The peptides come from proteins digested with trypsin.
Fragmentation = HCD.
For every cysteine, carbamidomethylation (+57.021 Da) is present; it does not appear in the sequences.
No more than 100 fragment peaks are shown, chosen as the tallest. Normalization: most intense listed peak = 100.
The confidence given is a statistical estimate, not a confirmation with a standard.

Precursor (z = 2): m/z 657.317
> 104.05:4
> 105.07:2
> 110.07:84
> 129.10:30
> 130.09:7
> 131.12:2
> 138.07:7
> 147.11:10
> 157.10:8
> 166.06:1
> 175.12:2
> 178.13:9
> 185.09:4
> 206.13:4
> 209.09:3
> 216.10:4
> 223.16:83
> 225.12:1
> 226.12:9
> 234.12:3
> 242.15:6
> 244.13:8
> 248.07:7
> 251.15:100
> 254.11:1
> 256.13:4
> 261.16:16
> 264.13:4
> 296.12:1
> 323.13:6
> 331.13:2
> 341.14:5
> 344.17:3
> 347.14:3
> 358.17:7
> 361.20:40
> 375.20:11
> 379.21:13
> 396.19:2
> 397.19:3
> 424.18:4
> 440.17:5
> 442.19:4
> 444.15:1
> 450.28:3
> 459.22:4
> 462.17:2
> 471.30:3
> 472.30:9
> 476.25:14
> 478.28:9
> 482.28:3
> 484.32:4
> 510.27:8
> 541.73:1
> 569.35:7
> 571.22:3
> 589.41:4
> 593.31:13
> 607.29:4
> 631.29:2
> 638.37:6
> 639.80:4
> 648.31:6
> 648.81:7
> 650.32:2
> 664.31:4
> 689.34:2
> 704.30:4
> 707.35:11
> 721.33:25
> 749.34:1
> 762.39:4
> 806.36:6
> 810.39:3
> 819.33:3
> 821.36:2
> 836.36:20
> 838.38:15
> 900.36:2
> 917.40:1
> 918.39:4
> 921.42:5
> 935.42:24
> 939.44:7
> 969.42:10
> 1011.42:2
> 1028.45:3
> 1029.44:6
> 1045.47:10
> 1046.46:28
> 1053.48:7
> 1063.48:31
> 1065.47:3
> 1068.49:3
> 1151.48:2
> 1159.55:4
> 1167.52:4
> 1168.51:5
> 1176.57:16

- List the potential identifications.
  HLQVDGGMTNNK
Probability correct: 99%

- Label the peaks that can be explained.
  147.11 -> y1 | 261.16 -> y2 | 375.20 -> y3 | 476.25 -> y4 | 607.29 -> y5 | 664.31 -> y6 | 721.33 -> y7 | 836.36 -> y8 | 935.42 -> y9 | 1063.48 -> y10 | 1176.57 -> y11 | 251.15 -> b2 | 379.21 -> b3 | 478.28 -> b4 | 593.31 -> b5 | 650.32 -> b6 | 707.35 -> b7 | 838.38 -> b8 | 939.44 -> b9 | 1053.48 -> b10 | 1167.52 -> b11 | 129.10 -> y1-H2O | 130.09 -> y1-NH3 | 244.13 -> y2-NH3 | 358.17 -> y3-NH3 | 459.22 -> y4-NH3 | 704.30 -> y7-NH3 | 819.33 -> y8-NH3 | 918.39 -> y9-NH3 | 1045.47 -> y10-H2O | 1046.46 -> y10-NH3 | 1159.55 -> y11-NH3 | 361.20 -> b3-H2O | 689.34 -> b7-H2O | 821.36 -> b8-NH3 | 921.42 -> b9-H2O | 223.16 -> a2 | 450.28 -> a4 | 810.39 -> a8 | 648.31 -> precursor-H2O++ | 648.81 -> precursor-NH3++ | 216.10 -> internal TN | 242.15 -> internal LQ | 347.14 -> internal MTN | 104.05 -> imm. M | 110.07 -> imm. H

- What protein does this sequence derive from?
  Glycerol kinase 2 (GK2, Q14410), residues 421 to 432.